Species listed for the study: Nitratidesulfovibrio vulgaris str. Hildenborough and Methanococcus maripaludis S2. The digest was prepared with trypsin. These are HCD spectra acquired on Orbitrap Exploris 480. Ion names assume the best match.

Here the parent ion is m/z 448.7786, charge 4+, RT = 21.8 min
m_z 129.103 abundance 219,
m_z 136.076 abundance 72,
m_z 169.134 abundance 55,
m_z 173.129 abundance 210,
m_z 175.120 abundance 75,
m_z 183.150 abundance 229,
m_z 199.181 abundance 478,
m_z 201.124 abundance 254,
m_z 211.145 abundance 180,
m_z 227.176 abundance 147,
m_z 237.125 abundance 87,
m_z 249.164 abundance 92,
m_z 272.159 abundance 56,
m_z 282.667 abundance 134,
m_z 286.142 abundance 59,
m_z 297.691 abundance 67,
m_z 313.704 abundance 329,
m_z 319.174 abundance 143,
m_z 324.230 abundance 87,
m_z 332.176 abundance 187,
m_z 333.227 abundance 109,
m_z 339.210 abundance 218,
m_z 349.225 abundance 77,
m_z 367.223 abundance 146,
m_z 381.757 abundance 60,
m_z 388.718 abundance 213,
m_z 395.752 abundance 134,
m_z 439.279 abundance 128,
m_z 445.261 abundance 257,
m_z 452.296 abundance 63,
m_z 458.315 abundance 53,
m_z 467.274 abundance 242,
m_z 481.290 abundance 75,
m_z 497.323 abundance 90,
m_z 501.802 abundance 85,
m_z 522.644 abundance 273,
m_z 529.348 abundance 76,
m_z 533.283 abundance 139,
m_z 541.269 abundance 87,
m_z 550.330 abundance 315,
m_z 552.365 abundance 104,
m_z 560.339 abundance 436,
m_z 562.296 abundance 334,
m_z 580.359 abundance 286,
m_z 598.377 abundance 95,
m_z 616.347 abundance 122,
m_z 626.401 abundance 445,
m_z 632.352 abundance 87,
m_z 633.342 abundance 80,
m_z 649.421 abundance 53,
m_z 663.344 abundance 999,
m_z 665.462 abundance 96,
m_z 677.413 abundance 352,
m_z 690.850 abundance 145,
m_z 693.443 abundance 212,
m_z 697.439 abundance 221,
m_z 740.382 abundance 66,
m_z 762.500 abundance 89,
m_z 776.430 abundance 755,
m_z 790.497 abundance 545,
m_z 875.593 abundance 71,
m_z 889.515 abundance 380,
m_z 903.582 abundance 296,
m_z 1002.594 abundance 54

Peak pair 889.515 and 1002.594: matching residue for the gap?
Delta = 113.079; match: leucine or isoleucine (L/I) (residue mass 113.084).

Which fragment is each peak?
{"y(1)": 175.120, "y(3)": 319.174, "y(5)": 562.296, "y(6)": 663.344, "y(6)^2+": 332.176, "y(7)": 776.430, "y(7)^2+": 388.718, "y(8)": 889.515, "y(8)^2+": 445.261, "y(9)": 1002.594, "y(9)^2+": 501.802, "y(10)^2+": 550.330, "y(10)^3+": 367.223, "y(14)^3+": 522.644, "y(15)^3+": 560.339, "b(2)": 227.176, "b(4)": 497.323, "b(4)^2+": 249.164, "b(5)^2+": 297.691, "b(6)": 693.443, "b(7)": 790.497, "b(7)^2+": 395.752, "b(8)": 903.582, "b(8)^2+": 452.296, "a(2)": 199.181, "a(7)": 762.500, "int(PI-CO)": 183.150, "int(PI)": 211.145, "int(PII)": 324.230, "int(NRPV)": 467.274, "int(LNRP)": 481.290}

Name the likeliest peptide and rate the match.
{"ILNRPVPIIITDKSGR": "99%"}

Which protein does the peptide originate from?
HMGL-like domain protein (DVU_0398, Q72F17, Nitratidesulfovibrio vulgaris), residues 373 to 388.